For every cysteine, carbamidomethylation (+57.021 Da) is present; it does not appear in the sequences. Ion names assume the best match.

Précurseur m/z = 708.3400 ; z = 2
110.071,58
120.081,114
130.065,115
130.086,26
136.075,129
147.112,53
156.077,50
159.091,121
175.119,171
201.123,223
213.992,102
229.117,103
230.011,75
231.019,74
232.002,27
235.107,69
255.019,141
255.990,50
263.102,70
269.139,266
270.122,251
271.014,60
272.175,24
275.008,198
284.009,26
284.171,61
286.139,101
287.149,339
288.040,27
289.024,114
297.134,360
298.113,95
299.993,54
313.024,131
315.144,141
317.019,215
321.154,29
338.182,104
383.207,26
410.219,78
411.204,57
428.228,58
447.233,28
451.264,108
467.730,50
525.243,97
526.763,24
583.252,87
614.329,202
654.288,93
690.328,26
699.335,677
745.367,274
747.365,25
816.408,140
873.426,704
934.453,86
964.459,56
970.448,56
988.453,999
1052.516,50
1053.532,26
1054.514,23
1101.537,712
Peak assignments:
175.119  y1 +R
338.182  y2 +Y
451.264  y3 +L
614.329  y4 +Y
745.367  y5 +M
816.408  y6 +A
873.426  y7 +G
988.453  y8 +D
1101.537  y9 +I
315.144  b2 +QW
428.228  b3 +I
321.154  y2-NH3
970.448  y8-H2O
297.134  b2-H2O
410.219  b3-H2O
411.204  b3-NH3
525.243  b4-H2O
583.252  b5-NH3
654.288  b6-NH3
287.149  a2
699.335  prec-H2O(2+)
201.123  ID-CO internal
229.117  ID internal
286.139  IDG internal
136.075  imm(Y)
159.091  imm(W)
Peptide candidates:
1) QWIDGAMYLYR	99%
Modifications: none; Precursor error: -3.5 ppm; Explained intensity: 68%; Bond coverage: 9 of 10; Protein: Regenerating islet-derived protein 4 (REG4, Q9BYZ8); Location: 106-116; Precursor neutral mass: 1414.665 Da

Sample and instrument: The analysed material came from Homo sapiens. The data were collected using HCD fragmentation.